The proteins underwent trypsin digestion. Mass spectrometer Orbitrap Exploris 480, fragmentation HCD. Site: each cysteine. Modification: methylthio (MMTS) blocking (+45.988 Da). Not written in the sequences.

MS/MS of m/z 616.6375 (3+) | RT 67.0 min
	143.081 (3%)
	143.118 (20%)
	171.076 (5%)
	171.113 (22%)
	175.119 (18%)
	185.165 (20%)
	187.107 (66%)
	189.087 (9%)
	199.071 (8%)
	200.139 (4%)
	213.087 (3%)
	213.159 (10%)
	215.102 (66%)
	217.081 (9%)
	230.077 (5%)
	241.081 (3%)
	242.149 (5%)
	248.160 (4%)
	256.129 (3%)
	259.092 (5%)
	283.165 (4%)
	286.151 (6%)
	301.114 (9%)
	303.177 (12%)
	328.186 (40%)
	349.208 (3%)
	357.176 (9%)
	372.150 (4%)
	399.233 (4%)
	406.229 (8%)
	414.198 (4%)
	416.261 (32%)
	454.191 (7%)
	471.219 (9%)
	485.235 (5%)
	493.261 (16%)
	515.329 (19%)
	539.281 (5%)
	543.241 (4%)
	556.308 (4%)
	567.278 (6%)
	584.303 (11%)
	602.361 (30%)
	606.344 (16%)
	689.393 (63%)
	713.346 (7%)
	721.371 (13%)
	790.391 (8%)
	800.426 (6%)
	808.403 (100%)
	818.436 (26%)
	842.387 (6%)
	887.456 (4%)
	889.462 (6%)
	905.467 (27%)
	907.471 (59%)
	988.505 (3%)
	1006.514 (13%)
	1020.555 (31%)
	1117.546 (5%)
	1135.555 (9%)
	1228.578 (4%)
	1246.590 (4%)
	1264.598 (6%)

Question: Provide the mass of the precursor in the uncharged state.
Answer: With 1.00728 as the proton mass, (m/z − 1.00728) × 3 = 1846.891 Da.

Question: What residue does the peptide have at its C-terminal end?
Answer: Arginine, symbol R.

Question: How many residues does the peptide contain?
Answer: 17 residues long.

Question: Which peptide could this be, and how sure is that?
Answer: VAADNIEETSESSVLQR [very strong]

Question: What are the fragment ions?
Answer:
* 143.081 = AA internal
* 143.118 = a2
* 171.076 = TS-H2O internal
* 171.113 = b2
* 175.119 = y1
* 185.165 = VL-CO internal
* 187.107 = SV internal
* 189.087 = TS internal
* 199.071 = SE-H2O internal
* 213.159 = VL internal
* 217.081 = SE internal
* 230.077 = DN internal
* 241.081 = EE-H2O internal
* 242.149 = b3
* 259.092 = EE internal
* 286.151 = y2-NH3
* 301.114 = ADN internal
* 303.177 = y2
* 357.176 = b4
* 372.150 = AADN internal
* 399.233 = y3-NH3
* 414.198 = ADNI internal
* 416.261 = y3
* 454.191 = b5-NH3
* 471.219 = b5
* 515.329 = y4
* 556.308 = a6
* 567.278 = b6-NH3
* 584.303 = b6
* 602.361 = y5
* 689.393 = y6
* 713.346 = b7
* 800.426 = y7-H2O
* 818.436 = y7
* 842.387 = b8
* 887.456 = y8-H2O
* 905.467 = y8
* 988.505 = y9-H2O
* 1006.514 = y9
* 1117.546 = y10-H2O
* 1135.555 = y10
* 1246.590 = y11-H2O
* 1264.598 = y11

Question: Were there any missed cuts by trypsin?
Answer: The peptide contains none.

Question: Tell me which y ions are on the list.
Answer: y1, y2, y3, y4, y5, y6, y7, y8, y9, y10 and y11.

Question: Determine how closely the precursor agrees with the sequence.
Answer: Theoretical m/z 616.6376; mass error -0.1 ppm.